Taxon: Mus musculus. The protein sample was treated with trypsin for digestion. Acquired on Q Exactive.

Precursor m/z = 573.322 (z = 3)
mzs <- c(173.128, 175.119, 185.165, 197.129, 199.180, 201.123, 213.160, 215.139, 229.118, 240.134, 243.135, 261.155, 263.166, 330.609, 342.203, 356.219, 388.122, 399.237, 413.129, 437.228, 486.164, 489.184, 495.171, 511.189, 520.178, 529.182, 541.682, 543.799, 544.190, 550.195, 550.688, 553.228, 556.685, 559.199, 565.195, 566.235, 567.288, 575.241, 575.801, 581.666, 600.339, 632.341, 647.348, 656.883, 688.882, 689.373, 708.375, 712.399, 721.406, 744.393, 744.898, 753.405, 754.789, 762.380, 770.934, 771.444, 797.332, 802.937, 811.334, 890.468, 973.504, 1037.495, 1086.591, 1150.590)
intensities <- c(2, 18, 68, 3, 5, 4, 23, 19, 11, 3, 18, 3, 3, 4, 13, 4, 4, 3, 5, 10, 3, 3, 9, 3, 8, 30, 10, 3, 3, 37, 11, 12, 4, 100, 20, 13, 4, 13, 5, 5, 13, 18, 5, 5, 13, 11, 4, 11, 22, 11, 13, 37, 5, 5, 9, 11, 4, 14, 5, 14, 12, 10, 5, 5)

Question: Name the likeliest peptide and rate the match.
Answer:
1. IVEILLM(+15.99)KDRETNK: confident, 99%

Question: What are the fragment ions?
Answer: 261.16 y2+; 647.35 y5+; 762.38 y6+; 890.47 y7+; 1150.59 y9+; 575.80 y9++; 632.34 y10++; 688.88 y11++; 753.41 y12++; 802.94 y13++; 213.16 b2+; 342.20 b3+; 437.23 y7-NH3++; 973.50 y8-CH4SO+; 1086.59 y9-CH4SO+; 543.80 y9-CH4SO++; 567.29 y9-NH3++; 600.34 y10-CH4SO++; 656.88 y11-CH4SO++; 721.41 y12-CH4SO++; 744.39 y12-H2O++; 744.90 y12-NH3++; 770.93 y13-CH4SO++; 185.17 a2+; 356.22 int(EIL)